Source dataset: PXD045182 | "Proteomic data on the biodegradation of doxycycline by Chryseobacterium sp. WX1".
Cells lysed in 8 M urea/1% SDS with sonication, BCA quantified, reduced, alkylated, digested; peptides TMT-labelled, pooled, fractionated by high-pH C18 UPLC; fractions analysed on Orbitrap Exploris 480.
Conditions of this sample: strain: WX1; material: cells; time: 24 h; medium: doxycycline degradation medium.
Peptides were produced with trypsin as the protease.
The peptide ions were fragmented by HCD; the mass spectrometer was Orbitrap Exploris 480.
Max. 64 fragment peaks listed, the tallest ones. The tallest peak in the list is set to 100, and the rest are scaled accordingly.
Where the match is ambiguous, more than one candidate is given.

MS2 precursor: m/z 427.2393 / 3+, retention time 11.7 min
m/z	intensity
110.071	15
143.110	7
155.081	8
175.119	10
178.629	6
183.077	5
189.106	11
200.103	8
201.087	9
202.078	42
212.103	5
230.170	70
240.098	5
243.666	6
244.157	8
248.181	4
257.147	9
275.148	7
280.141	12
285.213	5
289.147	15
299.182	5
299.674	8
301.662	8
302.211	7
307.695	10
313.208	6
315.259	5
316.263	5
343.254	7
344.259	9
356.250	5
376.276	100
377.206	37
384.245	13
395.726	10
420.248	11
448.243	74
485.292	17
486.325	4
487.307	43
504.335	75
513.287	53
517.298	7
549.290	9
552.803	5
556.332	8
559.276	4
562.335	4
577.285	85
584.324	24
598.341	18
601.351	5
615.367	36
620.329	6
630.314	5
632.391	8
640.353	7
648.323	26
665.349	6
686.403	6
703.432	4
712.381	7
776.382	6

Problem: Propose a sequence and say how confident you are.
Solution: (tmt)-MDTAQQK(tmt) - 0.90

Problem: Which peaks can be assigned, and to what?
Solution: 200.103 internal-AQ; 230.170 cleaved tag; 244.157 y2-NH3²⁺; 376.276 y1; 448.243 a2; 486.325 y2-H2O; 487.307 y2-NH3; 504.335 y2; 549.290 a3; 559.276 b3-H2O; 577.285 b3; 615.367 y3-NH3; 620.329 a4; 630.314 b4-H2O; 632.391 y3; 648.323 b4; 686.403 y4-NH3; 703.432 y4; 776.382 b5

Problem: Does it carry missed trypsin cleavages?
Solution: Count: 0.

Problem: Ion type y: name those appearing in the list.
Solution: y1, y2, y3 and y4.

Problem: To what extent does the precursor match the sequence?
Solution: Theoretical m/z = 427.2409, thus error = -3.7 ppm.

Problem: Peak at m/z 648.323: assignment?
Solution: For m/z 648.323, the assignment is b4: the first 4 residues (MDTA), charge 1+.